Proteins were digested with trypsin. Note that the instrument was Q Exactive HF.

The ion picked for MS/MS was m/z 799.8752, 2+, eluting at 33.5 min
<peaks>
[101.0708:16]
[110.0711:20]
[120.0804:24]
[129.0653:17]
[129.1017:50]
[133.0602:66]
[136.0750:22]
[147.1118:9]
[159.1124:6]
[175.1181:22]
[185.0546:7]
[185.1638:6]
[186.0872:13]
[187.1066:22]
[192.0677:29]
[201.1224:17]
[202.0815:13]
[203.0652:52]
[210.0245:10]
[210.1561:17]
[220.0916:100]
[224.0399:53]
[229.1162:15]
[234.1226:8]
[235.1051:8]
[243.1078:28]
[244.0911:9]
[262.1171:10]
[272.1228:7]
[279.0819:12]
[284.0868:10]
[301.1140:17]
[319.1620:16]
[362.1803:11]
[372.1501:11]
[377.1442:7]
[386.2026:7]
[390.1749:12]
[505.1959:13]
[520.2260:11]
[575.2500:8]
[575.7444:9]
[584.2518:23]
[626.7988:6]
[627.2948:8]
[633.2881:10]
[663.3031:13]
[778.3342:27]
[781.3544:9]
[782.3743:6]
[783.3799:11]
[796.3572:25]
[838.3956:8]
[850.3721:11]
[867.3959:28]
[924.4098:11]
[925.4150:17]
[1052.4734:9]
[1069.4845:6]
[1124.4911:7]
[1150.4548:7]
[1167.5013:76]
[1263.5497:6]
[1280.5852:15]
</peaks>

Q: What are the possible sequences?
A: GANFDKYAGQDIVSN (confidence 0.99)

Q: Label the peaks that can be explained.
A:
101.0708,a2
120.0804,Imm-F
129.0653,b2
133.0602,y1
136.0750,Imm-Y
159.1124,internal VS-28
186.0872,internal AN
187.1066,internal VS
201.1224,internal DI-28
202.0815,y2-18
203.0652,y2-17
220.0916,y2
229.1162,internal DI
234.1226,internal NF-28
235.1051,internal YA
243.1078,b3
244.0911,internal QD
262.1171,internal NF
301.1140,internal GQD
319.1620,y3
362.1803,a4
372.1501,internal AGQD
377.1442,internal NFD
390.1749,b4
575.2500,b11-18^2
575.7444,b11-17^2
584.2518,b11^2
796.3572,b7
850.3721,b8-17
867.3959,b8
924.4098,b9
1052.4734,b10
1167.5013,b11
1263.5497,b12-17
1280.5852,b12

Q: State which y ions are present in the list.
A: y1, y2 and y3.

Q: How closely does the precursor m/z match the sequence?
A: Theoretical m/z 799.8759; mass error -0.9 ppm.